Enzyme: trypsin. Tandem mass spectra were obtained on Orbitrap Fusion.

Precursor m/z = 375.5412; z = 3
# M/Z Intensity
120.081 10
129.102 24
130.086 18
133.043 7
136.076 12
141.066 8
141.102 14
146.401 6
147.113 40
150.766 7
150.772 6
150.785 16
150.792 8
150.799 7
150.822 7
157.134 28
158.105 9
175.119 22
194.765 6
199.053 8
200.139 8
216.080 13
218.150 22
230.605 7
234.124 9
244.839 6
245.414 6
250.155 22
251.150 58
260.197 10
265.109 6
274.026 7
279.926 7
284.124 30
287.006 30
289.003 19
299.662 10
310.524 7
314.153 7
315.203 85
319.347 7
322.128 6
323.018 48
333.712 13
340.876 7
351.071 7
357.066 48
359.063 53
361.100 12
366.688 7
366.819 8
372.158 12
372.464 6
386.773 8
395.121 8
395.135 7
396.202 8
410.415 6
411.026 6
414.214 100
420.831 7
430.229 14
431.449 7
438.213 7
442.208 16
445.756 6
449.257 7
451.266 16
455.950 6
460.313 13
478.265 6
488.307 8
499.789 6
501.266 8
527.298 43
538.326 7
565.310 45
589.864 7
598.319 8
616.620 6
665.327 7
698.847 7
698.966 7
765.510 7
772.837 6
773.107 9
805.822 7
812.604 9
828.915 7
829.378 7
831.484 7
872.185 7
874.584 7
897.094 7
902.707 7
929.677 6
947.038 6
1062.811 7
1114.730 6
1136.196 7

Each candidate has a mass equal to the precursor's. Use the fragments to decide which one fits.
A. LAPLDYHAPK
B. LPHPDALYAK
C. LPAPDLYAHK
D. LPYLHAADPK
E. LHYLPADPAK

Pick E, LHYLPADPAK.

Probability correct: 99%
Peak annotations: 129.10 = y1-18 | 130.09 = y1-17 | 136.08 = immonium Y | 147.11 = y1 | 158.11 = y3(2+) | 200.14 = y2-18 | 218.15 = y2 | 251.15 = b2 | 284.12 = internal-PAD | 299.66 = y6(2+) | 315.20 = y3 | 396.20 = b3-18 | 414.21 = b3 | 430.23 = y4 | 501.27 = y5 | 527.30 = b4 | 598.32 = y6